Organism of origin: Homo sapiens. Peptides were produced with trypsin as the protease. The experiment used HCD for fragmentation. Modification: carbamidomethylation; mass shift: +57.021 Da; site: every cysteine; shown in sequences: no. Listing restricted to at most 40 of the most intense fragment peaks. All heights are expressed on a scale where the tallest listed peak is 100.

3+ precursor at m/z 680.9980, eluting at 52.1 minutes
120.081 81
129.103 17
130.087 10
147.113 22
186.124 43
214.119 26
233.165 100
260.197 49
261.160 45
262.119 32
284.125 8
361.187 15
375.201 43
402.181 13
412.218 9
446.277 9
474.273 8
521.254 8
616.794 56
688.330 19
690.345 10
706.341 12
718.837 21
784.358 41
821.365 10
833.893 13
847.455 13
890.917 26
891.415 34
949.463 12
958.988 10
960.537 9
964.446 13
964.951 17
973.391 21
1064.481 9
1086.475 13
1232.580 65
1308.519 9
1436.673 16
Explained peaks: 147.11 is y(1) +K, 260.20 is y(2) +I, 706.34 is y(5) +W(ox)ED, 821.37 is y(6) +D, 949.46 is y(7) +K, 1064.48 is y(8) +D, 1232.58 is y(10) +PA, 616.79 is y(10)++, 1436.67 is y(12) +GF, 718.84 is y(12)++, 784.36 is y(13)++ +M, 890.92 is y(15)++ +NV, 964.45 is y(16)++ +F, 261.16 is b(2) +IF, 375.20 is b(3) +N, 474.27 is b(4) +V, 833.89 is b(14)++, 129.10 is y(1)-H2O, 130.09 is y(1)-NH3, 688.33 is y(5)-H2O, 402.18 is y(6)-H2O++, 233.17 is a(2), 446.28 is a(4), 186.12 is int(NV-CO), 214.12 is int(NV), 262.12 is int(FN), 284.13 is int(PAD), 361.19 is int(FNV), 412.22 is int(PADK), 120.08 is Imm-F, 891.42 is y(15)++ iso1, 964.95 is y(16)++ iso1
ID: IFNVMGFPADKDW(ox)EDIK
Conf.: 99%
Chemical formula: C94H137N21O28S | Theoretical neutral mass: 2039.9663 Da | Precursor error: +2.9 ppm | Explained intensity: 90% | Cleavages seen: 13 of 16 | From protein: Cyclin-dependent kinase 8 (CDK8, P49336) | Protein positions: 255-271 | Organism: Homo sapiens | Neutral mass: 2039.972 Da